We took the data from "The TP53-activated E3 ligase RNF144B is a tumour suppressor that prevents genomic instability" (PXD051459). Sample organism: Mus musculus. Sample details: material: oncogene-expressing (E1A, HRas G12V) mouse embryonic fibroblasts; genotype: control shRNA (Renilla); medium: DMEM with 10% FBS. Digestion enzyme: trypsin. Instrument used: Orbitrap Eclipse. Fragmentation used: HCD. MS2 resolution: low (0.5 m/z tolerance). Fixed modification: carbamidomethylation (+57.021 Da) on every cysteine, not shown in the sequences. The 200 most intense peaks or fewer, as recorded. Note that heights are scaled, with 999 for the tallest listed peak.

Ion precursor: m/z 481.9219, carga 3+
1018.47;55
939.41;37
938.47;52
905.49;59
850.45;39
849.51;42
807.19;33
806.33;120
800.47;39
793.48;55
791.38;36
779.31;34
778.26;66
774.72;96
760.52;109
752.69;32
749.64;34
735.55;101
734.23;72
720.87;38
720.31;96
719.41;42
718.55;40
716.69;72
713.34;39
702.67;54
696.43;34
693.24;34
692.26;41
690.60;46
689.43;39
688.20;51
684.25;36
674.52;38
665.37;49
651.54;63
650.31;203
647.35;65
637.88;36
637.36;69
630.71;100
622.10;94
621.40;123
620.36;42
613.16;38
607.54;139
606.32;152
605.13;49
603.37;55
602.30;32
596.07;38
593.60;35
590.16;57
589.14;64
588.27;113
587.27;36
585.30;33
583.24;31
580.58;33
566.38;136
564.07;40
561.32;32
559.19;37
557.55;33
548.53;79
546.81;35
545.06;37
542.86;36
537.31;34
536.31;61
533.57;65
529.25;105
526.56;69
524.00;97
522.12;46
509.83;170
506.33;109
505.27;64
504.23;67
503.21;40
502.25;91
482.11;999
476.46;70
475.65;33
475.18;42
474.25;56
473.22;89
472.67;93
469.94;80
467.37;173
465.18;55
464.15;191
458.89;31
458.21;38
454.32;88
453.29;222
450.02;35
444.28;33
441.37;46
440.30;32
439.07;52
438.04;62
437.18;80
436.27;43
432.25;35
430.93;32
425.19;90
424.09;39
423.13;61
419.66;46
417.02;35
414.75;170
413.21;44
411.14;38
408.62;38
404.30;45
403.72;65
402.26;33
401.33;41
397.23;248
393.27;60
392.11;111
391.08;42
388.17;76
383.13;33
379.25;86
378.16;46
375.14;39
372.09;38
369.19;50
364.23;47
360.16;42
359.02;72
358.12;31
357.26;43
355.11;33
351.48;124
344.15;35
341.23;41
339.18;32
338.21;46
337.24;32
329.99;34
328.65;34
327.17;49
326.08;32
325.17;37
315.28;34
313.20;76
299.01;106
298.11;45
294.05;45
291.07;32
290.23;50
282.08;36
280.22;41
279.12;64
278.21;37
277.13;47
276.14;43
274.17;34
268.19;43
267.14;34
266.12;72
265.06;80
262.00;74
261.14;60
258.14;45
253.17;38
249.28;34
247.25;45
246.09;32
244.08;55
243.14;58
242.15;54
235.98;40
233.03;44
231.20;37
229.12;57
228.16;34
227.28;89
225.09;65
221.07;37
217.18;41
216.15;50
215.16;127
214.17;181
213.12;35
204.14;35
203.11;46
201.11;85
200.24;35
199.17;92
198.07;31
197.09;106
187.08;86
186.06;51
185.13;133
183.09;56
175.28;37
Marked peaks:
y3 392.11
y4 529.25
y5 692.26
y6 806.33
y7 905.49
y7^2 453.29
y8 1018.47
y8^2 509.83
y9^2 566.38
y10^2 630.71
b2 185.13
b3 313.20
y6+i 807.19
First choice: ALQLLVNYHGCR [99%]
Modified residues: only the fixed ones
Elemental formula: C63H102N20O17S
Share of listed intensity explained: 10%
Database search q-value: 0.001
Protein match: Alpha-tocopherol transfer protein-like (Ttpal, Q9D3D0)
Organism: Mus musculus
Neutral mass: 1442.744 Da
Order not shown by the fragments: A1-L2, G10-R12